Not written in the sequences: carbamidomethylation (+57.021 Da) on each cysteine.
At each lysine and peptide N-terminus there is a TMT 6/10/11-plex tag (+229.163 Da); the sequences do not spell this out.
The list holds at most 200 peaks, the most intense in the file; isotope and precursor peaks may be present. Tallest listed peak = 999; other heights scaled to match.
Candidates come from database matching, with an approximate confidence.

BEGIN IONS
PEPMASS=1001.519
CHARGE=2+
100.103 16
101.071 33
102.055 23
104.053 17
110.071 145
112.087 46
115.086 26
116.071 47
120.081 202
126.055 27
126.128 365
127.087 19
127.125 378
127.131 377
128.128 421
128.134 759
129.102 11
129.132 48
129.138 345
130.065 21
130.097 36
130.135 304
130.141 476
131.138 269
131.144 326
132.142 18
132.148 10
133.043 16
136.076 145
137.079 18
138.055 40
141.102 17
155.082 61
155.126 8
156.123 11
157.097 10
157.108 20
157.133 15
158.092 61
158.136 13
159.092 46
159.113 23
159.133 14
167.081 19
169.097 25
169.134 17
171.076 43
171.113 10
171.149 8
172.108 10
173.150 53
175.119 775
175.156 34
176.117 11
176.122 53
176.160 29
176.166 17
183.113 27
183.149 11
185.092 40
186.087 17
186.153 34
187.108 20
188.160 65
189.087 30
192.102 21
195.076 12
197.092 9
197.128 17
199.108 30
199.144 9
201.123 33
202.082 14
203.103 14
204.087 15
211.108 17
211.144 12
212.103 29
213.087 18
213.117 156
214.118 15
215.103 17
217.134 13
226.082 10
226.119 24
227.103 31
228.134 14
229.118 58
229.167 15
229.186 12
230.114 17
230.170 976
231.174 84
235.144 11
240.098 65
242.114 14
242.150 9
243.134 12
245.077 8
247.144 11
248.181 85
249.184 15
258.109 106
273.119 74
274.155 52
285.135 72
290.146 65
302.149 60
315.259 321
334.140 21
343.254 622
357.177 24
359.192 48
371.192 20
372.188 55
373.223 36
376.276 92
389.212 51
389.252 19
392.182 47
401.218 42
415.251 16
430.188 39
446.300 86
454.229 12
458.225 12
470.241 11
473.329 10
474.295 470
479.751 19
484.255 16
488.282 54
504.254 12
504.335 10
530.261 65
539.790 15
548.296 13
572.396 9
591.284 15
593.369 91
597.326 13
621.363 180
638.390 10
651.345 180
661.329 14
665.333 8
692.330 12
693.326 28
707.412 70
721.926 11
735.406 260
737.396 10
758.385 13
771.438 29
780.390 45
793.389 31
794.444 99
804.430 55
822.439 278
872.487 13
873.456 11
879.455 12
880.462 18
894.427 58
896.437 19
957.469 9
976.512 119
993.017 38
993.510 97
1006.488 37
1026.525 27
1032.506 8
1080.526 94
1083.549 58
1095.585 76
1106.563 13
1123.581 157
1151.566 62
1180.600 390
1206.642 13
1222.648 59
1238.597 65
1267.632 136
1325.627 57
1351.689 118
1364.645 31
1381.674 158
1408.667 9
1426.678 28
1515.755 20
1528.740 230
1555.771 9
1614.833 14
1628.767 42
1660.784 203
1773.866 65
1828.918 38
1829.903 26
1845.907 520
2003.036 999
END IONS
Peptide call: LMFNSPGFVEYVVDR, probability 0.99
Chemical formula: C90[13C]4H141N20[15N]O25S
Explained intensity: 70%
Bond coverage: 14 of 14
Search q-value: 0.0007
Taxon: Homo sapiens
Neutral mass: 2001.023 Da
Order not fixed by the main ion series: none
Peak assignments: 175.119 -> y1; 290.146 -> y2; 389.212 -> y3; 488.282 -> y4; 651.345 -> y5; 780.390 -> y6; 879.455 -> y7; 1026.525 -> y8; 1083.549 -> y9; 1180.600 -> y10; 1267.632 -> y11; 1381.674 -> y12; 1528.740 -> y13; 343.254 -> b1; 474.295 -> b2; 621.363 -> b3; 735.406 -> b4; 822.439 -> b5; 976.512 -> b7; 1123.581 -> b8; 1222.648 -> b9; 1351.689 -> b10; 157.108 -> y1-H2O; 158.092 -> y1-NH3; 273.119 -> y2-NH3; 372.188 -> y3-NH3; 1364.645 -> y12-NH3; 804.430 -> b5-H2O; 1106.563 -> b8-NH3; 315.259 -> a1; 446.300 -> a2; 593.369 -> a3; 707.412 -> a4; 794.444 -> a5; 1095.585 -> a8; 127.087 -> int. PG-CO; 155.082 -> int. PG; 157.097 -> int. SP-CO; 167.081 -> int. SP-H2O; 171.149 -> int. VV-CO; 185.092 -> int. SP; 187.108 -> int. VD-CO; 199.144 -> int. VV; 201.123 -> int. VE-CO; 202.082 -> int. NS; 211.108 -> int. VE-H2O; 215.103 -> int. VD; 229.118 -> int. VE; 242.114 -> int. SPG; 247.144 -> int. FV; 302.149 -> int. PGF; 392.182 -> int. VEY; 401.218 -> int. PGFV; 530.261 -> int. PGFVE; 693.326 -> int. PGFVEY; 102.055 -> immonium E; 104.053 -> immonium M; 112.087 -> immonium R-NH3; 120.081 -> immonium F; 136.076 -> immonium Y; 230.170 -> tag ion; 126.128 -> tag reporter; 127.125 -> tag reporter; 127.131 -> tag reporter; 128.128 -> tag reporter; 128.134 -> tag reporter; 129.132 -> tag reporter; 129.138 -> tag reporter; 130.135 -> tag reporter; 130.141 -> tag reporter; 131.138 -> tag reporter; 131.144 -> tag reporter; 132.142 -> tag reporter iso1; 132.148 -> tag reporter iso1; 137.079 -> immonium Y iso1; 176.122 -> y1 iso1; 231.174 -> tag ion iso1

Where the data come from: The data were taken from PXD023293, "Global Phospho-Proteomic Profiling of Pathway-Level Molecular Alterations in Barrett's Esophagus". Biological source: Homo sapiens. Sample conditions: material: esophageal biopsy; multiplexed: Barrett's esophagus, paired adjacent normal and non-Barrett's control biopsies. Proteins were digested with trypsin. The spectra were recorded on Q Exactive HF-X. Processing: isotope clusters collapsed and converted to charge 1; other peaks left as measured.